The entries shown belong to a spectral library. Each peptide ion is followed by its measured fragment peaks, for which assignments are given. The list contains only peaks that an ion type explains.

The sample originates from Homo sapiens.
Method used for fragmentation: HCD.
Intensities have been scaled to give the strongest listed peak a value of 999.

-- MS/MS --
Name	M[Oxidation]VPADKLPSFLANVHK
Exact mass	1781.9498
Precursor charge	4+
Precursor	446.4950
110.072 | 277 "immonium H"
120.081 | 408 "immonium F"
129.103 | 304 "y1-H2O"
130.086 | 88 "y1-NH3"
147.113 | 106 "y1"
219.116 | 999 "a2"
247.111 | 154 "b2"
266.161 | 307 "y2-H2O"
284.124 | 182 "int. PAD"
284.172 | 280 "y2"
314.150 | 163 "int. PSF-H2O"
332.160 | 144 "int. PSF"
338.190 | 63 "y9 3+"
383.241 | 95 "y3"
412.219 | 222 "int. PADK"
422.215 | 132 "int. ANVH"
428.250 | 100 "int. ADKL"
466.231 | 79 "b5-CH4SO"
480.257 | 83 "y4-NH3"
497.283 | 202 "y4"
506.785 | 146 "y9 2+"
525.304 | 113 "int. PADKL"
551.296 | 109 "y5-NH3"
568.321 | 547 "y5"
681.405 | 228 "y6"
828.473 | 174 "y7"
915.505 | 146 "y8"
1012.561 | 121 "y9"
Estimated confidence: very high, 99%

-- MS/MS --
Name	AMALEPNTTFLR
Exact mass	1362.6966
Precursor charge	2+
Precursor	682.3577
157.134 | 138 "int. AL-CO"
175.091 | 203 "a2"
175.120 | 74 "y1"
185.129 | 117 "int. AL"
203.086 | 386 "b2"
215.140 | 19 "int. LE-CO"
243.133 | 39 "int. LE"
271.178 | 12 "y2-NH3"
274.123 | 280 "b3"
288.205 | 20 "y2"
295.141 | 13 "int. PNT-H2O"
313.153 | 30 "int. PNT"
314.173 | 61 "int. ALE"
316.170 | 32 "int. MAL"
340.189 | 15 "int. LEP"
359.212 | 42 "a4"
387.208 | 15 "b4"
424.737 | 14 "y7 2+"
435.274 | 40 "y3"
536.323 | 50 "y4"
637.372 | 40 "y5"
734.385 | 31 "y6-NH3"
751.416 | 46 "y6"
830.458 | 36 "y7-H2O"
831.442 | 53 "y7-NH3"
848.466 | 999 "y7"
959.500 | 58 "y8-H2O"
977.510 | 205 "y8"
1090.592 | 83 "y9"
1161.636 | 65 "y10"
Estimated confidence: very high, 99%